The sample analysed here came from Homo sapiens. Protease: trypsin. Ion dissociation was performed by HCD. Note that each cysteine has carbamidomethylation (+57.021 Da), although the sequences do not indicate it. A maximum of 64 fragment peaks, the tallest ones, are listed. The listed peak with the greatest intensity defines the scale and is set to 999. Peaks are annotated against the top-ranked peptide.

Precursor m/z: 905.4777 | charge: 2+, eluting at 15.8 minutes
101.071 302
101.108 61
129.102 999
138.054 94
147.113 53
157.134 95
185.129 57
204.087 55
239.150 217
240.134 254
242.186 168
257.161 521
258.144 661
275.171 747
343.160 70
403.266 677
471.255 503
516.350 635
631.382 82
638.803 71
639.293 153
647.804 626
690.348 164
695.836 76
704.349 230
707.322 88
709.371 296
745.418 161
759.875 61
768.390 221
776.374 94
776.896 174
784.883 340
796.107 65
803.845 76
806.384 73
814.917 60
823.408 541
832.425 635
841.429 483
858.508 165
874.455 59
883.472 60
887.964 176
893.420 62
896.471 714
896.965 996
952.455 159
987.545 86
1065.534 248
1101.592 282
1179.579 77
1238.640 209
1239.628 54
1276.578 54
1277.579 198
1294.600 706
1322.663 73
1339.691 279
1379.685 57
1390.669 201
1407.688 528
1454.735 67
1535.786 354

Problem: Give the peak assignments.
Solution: 147.113 y1+ +K | 275.171 y2+ +Q | 403.266 y3+ +K | 516.350 y4+ +I | 631.382 y5+ +D | 745.418 y6+ +N | 858.508 y7+ +L | 987.545 y8+ +E | 1101.592 y9+ +N | 1238.640 y10+ +H | 1339.691 y11+ +T | 1454.735 y12+ +D | 784.883 y13++ +N | 841.429 y14++ +L | 242.186 b2+ +KL | 471.255 b4+ +ND | 709.371 b6+ +TH | 823.408 b7+ +N | 952.455 b8+ +E | 1065.534 b9+ +L | 1179.579 b10+ +N | 1294.600 b11+ +D | 647.804 b11++ | 1407.688 b12+ +I | 704.349 b12++ | 1535.786 b13+ +K | 768.390 b13++ | 832.425 b14++ +Q | 129.102 y1-H2O+ | 257.161 y2-H2O+ | 258.144 y2-NH3+ | 1322.663 y11-NH3+ | 776.374 y13-NH3++ | 806.384 b7-NH3+ | 1276.578 b11-H2O+ | 1277.579 b11-NH3+ | 638.803 b11-H2O++ | 639.293 b11-NH3++ | 1390.669 b12-NH3+ | 695.836 b12-NH3++ | 759.875 b13-NH3++ | 101.108 a1+ | 1379.685 a12+ | 896.471 precursor-H2O++ | 896.965 precursor-NH3++ | 343.160 internal-LND | 101.071 imm(Q)

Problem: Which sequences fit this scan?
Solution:
  KLNDTHNELNDIKQK: 0.99

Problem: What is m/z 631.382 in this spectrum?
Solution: m/z 631.382: y5+, the last 5 residues (DIKQK), charge 1+.

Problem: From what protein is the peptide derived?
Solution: Testis-specific gene 10 protein (TSGA10, Q9BZW7), residues 374 to 388.